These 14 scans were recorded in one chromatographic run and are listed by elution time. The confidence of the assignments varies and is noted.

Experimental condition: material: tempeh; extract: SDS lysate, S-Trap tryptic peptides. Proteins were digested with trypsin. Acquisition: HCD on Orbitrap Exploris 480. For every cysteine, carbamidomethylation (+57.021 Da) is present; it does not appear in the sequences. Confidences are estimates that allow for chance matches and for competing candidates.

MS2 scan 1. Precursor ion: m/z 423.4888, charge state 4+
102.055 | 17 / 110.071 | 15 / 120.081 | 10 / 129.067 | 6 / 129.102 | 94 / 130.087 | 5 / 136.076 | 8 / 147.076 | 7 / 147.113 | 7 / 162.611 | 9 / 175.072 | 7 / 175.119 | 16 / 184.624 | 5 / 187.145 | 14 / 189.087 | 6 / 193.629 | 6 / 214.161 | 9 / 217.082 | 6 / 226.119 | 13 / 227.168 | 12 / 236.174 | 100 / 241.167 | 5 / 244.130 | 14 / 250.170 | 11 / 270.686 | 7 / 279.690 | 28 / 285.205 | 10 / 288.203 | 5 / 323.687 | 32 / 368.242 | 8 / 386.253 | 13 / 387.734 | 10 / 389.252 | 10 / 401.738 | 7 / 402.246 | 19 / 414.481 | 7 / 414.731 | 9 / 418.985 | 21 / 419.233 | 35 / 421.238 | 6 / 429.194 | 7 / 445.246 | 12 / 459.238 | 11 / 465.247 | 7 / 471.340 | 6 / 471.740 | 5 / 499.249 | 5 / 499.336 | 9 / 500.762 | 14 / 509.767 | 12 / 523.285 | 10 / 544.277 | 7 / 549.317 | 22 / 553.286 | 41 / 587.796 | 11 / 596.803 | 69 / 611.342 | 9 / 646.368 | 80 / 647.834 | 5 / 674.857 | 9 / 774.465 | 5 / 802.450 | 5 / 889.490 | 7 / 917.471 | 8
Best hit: unknown

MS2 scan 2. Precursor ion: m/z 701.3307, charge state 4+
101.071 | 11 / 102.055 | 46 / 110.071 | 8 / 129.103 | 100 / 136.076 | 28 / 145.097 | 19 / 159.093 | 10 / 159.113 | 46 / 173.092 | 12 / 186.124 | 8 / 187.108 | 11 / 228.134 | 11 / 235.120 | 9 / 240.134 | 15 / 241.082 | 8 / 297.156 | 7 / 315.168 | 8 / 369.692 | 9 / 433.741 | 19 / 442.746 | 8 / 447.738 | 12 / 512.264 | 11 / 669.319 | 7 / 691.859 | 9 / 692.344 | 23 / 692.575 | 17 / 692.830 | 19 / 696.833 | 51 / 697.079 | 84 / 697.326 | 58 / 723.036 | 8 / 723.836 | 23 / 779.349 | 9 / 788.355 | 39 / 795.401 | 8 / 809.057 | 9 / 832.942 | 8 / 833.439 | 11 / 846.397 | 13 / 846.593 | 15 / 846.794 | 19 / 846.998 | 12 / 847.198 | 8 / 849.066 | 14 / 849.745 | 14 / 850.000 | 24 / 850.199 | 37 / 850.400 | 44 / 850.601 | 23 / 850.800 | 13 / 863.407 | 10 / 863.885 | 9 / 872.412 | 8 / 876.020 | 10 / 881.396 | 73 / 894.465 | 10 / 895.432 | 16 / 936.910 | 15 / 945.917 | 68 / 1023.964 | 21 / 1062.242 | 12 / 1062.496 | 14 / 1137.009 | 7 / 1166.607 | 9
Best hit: no reliable match

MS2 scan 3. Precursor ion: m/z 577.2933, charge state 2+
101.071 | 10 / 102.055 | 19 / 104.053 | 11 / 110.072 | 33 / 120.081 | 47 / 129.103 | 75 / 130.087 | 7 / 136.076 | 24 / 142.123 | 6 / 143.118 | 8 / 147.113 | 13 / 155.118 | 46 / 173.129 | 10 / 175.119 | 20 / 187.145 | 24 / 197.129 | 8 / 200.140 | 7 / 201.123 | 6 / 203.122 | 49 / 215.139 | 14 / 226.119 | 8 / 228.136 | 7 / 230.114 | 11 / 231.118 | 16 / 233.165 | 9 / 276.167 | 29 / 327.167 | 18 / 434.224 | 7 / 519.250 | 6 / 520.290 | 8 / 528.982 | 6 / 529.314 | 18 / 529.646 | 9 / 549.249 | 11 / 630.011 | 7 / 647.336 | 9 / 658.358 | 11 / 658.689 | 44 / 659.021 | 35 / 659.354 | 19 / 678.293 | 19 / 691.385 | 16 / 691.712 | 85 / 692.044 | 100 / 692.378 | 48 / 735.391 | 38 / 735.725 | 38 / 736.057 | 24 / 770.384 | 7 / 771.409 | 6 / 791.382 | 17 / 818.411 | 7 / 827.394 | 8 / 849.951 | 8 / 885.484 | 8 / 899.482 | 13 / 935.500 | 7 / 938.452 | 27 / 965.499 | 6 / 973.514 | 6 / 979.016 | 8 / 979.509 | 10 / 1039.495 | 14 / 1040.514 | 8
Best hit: unknown
Some peaks fit a peptide that may have been co-isolated: ITFLEDGETK, charge 2, m/z 576.79; its peaks: y1 147.113, b2 215.139, y4 434.224, y5 549.249, y6 678.293, y7 791.382, y8 938.452, y9 1039.495

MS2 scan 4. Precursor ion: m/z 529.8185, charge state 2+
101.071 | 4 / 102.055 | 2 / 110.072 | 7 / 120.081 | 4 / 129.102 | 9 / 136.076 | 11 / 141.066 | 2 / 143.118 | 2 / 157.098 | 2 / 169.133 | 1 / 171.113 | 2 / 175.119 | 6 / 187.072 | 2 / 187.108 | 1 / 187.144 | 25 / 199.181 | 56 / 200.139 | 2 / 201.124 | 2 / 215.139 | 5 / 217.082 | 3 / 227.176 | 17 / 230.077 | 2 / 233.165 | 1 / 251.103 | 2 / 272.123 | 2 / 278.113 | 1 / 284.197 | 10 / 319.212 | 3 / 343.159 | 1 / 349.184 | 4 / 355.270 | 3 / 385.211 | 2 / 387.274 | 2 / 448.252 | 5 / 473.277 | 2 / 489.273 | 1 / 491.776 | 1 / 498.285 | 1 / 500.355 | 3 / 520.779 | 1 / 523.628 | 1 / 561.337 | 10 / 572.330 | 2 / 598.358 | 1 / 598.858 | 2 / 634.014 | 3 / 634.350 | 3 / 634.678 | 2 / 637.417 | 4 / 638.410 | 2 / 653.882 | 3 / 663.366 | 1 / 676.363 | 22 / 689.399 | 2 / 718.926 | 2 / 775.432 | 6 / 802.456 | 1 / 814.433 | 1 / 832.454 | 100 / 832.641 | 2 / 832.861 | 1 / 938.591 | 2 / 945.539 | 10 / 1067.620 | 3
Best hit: IIGVDLVSSR [very likely]
Bonds covered: 8 of 9
Peak identities:
832.454,y8
199.181,a2
676.363,y6
227.176,b2
561.337,y5
945.539,y9
284.197,b3
129.102,GV-CO internal
175.119,y1
775.432,y7
448.252,y4
349.184,y3
385.211,IGVD internal
143.118,IG-CO internal
171.113,IG internal
473.277,y9++
157.098,GV internal
272.123,GVD internal
187.108,VS internal
Likely co-fragmented peptide: TLADYNIQKESTLHLVLR, charge 4, m/z 529.30; its peaks: b2 215.139, y3 387.274, y4 500.355, y5 637.417, y9 1067.620

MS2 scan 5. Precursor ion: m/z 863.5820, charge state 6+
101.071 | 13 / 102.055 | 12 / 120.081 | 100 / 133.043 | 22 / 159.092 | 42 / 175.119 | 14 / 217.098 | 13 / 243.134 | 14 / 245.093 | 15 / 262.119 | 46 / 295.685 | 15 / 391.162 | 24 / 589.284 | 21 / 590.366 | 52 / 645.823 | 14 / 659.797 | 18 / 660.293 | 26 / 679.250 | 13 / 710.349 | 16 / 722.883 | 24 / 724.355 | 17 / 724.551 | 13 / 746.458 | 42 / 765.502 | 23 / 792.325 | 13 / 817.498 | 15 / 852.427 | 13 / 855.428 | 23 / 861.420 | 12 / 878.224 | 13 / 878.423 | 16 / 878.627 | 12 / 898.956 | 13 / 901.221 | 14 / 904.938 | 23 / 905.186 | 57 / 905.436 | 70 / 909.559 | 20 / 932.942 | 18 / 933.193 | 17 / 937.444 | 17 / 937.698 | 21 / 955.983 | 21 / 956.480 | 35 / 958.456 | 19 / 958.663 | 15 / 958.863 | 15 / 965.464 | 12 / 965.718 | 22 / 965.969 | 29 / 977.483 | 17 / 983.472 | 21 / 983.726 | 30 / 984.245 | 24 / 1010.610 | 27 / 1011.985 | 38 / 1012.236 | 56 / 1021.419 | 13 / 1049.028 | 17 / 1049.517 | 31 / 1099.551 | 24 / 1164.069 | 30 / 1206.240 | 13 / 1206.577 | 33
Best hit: not identified

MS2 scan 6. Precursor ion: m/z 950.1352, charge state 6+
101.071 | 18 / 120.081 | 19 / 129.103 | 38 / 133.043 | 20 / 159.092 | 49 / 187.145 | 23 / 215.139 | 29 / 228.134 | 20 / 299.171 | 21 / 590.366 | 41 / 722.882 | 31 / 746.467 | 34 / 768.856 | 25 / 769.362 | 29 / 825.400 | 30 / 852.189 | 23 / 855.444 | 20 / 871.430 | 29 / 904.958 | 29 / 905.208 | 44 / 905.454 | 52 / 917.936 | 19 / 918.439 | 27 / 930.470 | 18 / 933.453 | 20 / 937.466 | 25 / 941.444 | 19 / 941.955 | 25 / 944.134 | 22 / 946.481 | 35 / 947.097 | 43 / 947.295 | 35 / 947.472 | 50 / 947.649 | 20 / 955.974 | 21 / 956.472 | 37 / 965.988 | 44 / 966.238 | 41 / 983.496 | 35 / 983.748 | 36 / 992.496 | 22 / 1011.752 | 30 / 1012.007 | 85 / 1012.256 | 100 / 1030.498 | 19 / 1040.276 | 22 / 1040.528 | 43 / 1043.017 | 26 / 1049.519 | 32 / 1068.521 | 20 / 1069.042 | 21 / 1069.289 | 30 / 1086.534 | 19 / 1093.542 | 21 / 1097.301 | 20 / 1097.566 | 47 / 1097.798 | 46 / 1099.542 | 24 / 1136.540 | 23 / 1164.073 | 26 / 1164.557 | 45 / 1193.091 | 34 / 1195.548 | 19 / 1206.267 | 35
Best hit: no reliable match

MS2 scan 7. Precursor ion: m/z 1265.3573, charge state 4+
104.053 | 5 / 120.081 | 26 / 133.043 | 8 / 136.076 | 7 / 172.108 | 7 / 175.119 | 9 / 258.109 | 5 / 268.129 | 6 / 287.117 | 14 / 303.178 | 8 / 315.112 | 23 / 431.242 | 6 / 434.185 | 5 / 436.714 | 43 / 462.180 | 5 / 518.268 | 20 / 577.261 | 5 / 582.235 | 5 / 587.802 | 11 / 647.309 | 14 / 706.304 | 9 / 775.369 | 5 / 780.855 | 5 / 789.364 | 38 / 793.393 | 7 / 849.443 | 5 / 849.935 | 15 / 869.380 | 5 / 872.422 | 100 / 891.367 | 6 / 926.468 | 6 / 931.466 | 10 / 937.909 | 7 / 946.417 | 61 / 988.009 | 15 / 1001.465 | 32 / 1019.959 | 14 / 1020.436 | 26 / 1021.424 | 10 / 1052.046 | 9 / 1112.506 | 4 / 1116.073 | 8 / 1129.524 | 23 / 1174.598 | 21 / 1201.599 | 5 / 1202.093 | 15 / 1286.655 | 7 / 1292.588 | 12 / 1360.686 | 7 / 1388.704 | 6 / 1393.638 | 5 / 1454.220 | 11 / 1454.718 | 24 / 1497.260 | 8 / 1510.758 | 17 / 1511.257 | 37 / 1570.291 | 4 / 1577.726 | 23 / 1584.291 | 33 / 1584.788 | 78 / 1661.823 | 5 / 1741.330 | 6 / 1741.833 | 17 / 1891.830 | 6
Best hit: unknown

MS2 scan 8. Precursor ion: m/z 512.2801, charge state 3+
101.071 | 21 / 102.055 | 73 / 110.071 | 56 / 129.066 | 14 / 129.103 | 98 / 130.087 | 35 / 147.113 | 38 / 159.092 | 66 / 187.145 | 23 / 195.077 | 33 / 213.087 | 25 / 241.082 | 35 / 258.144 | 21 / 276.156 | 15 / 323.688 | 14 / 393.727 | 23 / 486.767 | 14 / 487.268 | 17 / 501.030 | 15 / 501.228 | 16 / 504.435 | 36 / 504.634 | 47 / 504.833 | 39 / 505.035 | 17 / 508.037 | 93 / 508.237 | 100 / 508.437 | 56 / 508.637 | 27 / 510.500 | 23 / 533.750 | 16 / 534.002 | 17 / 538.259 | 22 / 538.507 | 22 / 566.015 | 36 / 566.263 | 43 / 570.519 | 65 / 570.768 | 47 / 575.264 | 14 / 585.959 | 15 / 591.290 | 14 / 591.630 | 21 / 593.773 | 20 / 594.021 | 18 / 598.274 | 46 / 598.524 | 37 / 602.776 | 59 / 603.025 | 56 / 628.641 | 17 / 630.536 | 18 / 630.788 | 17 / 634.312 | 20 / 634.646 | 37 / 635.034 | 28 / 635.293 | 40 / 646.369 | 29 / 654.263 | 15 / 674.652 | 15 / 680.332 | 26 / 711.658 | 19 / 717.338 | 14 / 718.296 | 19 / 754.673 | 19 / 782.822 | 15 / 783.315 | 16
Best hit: no reliable match

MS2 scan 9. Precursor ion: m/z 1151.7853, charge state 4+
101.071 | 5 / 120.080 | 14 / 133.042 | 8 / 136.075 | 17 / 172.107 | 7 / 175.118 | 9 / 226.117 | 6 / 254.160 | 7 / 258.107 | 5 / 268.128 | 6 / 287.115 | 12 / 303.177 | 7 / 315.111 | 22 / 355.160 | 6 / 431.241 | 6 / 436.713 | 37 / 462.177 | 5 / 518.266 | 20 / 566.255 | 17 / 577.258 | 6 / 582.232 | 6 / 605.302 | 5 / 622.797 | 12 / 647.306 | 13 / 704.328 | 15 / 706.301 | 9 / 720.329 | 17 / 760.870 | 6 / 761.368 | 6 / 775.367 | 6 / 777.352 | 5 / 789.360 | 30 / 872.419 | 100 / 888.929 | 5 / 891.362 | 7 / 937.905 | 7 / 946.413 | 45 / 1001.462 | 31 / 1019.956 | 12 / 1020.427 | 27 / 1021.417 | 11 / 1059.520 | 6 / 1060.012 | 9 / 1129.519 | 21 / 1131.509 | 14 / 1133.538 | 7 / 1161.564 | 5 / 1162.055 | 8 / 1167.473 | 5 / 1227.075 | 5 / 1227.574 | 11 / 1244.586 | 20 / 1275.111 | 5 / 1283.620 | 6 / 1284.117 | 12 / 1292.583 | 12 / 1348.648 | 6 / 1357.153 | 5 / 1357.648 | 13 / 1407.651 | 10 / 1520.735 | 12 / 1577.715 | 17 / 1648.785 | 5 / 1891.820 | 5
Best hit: unidentified

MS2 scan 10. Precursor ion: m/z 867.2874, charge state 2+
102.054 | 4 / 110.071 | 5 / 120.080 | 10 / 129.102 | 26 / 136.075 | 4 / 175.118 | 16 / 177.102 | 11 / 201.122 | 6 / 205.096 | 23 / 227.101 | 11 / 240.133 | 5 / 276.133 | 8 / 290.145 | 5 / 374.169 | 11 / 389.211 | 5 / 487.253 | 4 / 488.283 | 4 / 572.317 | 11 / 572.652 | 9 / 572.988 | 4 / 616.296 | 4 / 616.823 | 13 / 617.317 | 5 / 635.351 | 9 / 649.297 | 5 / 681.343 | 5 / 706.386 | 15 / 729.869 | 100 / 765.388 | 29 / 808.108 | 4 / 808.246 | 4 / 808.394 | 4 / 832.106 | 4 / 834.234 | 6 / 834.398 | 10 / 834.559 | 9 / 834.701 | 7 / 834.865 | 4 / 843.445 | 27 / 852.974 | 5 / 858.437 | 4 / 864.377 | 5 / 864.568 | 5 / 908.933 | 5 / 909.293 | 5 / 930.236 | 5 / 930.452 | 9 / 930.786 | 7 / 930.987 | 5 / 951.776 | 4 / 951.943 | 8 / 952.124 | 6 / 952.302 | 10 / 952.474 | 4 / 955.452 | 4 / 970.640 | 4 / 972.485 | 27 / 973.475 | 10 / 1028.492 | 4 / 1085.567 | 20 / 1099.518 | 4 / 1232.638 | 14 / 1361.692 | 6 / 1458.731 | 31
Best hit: unassigned

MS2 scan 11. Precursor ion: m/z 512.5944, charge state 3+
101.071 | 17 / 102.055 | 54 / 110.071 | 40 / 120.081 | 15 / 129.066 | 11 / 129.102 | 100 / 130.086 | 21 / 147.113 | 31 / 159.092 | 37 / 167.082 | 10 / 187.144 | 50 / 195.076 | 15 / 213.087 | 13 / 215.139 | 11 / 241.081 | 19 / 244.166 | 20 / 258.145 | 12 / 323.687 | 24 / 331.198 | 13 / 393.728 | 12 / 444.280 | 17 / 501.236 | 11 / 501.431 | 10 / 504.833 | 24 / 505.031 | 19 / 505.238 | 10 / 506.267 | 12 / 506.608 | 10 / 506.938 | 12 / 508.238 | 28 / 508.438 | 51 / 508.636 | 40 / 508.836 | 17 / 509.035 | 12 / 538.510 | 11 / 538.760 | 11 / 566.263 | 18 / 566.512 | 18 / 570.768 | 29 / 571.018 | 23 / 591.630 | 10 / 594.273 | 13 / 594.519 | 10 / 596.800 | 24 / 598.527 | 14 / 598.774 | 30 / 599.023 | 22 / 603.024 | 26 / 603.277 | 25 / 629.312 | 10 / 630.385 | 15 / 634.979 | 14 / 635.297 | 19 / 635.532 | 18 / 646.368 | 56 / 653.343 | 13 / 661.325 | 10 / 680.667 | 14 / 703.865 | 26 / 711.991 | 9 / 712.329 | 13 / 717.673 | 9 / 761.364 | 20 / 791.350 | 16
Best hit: no peptide assigned

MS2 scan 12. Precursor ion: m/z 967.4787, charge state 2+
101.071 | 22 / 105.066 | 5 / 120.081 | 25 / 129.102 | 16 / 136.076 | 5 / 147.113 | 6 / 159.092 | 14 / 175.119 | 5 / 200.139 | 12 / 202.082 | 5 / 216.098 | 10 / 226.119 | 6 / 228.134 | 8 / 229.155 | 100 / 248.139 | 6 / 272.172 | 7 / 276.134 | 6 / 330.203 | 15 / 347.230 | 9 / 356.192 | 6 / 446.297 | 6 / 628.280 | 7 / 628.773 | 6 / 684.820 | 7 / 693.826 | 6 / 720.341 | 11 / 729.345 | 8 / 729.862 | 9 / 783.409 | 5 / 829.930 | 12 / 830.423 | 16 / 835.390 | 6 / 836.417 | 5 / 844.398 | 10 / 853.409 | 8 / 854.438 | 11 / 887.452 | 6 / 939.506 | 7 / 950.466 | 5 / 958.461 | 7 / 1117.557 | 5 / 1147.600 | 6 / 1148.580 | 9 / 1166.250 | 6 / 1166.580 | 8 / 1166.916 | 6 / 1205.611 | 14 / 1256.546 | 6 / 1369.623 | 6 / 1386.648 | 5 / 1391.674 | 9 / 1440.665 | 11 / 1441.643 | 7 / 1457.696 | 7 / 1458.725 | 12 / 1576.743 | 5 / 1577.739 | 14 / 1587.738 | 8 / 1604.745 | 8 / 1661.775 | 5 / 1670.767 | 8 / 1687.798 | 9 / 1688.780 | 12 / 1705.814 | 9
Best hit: not identified

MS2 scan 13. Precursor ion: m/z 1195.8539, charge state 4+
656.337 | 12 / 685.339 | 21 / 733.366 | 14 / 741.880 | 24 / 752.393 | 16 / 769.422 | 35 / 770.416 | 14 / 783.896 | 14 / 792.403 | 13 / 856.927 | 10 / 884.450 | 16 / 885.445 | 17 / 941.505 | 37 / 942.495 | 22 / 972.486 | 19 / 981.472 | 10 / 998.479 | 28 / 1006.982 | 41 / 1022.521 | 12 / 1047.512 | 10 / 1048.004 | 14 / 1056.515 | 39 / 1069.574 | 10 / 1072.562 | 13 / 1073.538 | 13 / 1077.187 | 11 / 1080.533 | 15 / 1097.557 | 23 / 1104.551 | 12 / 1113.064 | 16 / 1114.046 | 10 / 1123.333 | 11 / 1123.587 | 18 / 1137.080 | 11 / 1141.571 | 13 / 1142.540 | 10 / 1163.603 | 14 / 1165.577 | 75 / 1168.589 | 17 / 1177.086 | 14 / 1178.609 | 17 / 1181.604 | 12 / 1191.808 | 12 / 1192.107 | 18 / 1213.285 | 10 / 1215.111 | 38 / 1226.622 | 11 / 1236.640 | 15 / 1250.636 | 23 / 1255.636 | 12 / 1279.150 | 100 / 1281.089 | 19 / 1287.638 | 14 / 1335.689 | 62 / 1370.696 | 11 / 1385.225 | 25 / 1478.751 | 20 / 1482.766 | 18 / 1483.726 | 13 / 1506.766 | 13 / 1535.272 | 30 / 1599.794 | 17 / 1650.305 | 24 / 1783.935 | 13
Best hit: unknown

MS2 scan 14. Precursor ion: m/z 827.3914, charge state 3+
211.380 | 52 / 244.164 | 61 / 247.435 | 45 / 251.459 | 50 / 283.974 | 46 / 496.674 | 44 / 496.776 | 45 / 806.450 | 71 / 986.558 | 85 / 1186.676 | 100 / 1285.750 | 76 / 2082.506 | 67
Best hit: (ac)-SCIEDCNAVIENLNGKEFLGR [long shot]
Peak identities:
806.450,y7